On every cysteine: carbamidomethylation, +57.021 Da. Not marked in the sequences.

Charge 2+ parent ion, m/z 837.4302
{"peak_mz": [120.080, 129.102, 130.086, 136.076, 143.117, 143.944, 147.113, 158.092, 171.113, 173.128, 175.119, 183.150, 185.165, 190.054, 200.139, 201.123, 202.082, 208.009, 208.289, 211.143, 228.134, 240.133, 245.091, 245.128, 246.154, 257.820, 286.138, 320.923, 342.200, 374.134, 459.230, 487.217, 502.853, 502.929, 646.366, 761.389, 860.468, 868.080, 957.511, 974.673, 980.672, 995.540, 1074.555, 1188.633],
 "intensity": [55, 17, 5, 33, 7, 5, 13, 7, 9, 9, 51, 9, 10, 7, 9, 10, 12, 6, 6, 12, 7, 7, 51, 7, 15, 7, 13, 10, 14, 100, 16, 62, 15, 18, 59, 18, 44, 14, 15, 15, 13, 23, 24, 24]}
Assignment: FN(-nh3)EILDVVDGIMVAR - 0.75
Peak assignments: 120.08 -> immonium F, 143.12 -> int. GI-CO, 158.09 -> y1-NH3, 171.11 -> int. GI, 175.12 -> y1, 245.09 -> b2, 245.13 -> int. IM, 246.15 -> y2, 286.14 -> int. DGI, 342.20 -> int. ILD, 374.13 -> b3, 459.23 -> y4-NH3, 487.22 -> b4, 646.37 -> y6, 761.39 -> y7, 860.47 -> y8, 1074.56 -> y10

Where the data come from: This one is from Schistosoma mansoni. Sample conditions: material: male posterior third (back end); time: adult, 45 days after mouse infection; sex: male. Cleavage enzyme: trypsin.